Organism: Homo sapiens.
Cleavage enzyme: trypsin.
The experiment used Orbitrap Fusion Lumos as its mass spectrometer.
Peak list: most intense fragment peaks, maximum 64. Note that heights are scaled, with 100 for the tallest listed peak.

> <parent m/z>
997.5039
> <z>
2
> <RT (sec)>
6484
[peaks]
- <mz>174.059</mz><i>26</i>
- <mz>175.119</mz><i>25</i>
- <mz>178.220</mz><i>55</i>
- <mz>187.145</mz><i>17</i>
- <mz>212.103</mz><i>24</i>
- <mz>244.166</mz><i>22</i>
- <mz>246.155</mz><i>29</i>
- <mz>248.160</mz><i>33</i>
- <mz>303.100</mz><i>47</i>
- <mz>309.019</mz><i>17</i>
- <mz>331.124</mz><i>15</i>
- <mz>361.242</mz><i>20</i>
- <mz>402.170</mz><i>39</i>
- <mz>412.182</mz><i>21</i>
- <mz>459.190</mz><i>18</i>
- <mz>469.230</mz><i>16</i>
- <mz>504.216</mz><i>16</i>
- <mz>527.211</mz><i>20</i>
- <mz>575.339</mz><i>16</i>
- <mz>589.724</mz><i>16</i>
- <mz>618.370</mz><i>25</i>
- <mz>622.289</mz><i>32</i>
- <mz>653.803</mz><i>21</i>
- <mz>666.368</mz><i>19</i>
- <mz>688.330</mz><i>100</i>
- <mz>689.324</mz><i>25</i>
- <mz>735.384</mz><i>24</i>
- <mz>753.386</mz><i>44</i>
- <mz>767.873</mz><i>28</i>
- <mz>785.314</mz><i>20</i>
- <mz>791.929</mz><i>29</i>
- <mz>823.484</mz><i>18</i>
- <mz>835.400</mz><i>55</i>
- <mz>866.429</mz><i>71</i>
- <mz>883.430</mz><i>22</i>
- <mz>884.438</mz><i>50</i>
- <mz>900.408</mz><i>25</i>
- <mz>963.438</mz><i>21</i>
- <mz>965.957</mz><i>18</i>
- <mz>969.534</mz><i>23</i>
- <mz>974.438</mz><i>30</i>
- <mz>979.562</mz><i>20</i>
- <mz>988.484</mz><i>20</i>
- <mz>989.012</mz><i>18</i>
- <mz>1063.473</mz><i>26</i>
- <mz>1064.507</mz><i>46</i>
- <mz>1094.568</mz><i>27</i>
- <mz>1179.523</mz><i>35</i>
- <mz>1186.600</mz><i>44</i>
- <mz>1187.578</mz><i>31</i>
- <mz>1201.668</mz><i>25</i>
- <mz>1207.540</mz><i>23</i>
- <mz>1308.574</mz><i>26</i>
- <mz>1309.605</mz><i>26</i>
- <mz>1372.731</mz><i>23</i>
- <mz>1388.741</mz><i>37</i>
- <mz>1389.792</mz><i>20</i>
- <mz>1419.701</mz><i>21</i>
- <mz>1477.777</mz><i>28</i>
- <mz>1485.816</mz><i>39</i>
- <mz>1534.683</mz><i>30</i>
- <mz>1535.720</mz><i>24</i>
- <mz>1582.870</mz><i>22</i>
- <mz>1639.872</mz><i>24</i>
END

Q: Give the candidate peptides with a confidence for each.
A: LQDQHMFYSGVIDVITK
Estimated confidence: confident
Could also be: -

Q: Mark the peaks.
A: 248.16 -> y2 +TK, 361.24 -> y3 +I, 575.34 -> y5 +DV, 1372.73 -> y12, 622.29 -> b5, 900.41 -> b7 +MF, 1063.47 -> b8 +Y, 1207.54 -> b10 +SG, 653.80 -> b11^2+ +V, 1419.70 -> b12 +I, 1534.68 -> b13 +D, 988.48 -> parent-18^2+, 989.01 -> parent-17^2+

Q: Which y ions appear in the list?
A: y2, y3, y5 and y12.

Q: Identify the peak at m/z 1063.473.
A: The annotation at m/z 1063.473 is b8, which stands for the first 8 residues (LQDQHMFY), charge 1+.

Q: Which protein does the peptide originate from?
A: Solute carrier family 25 member 32 (SLC25A32, Q9H2D1), residues 252 to 268.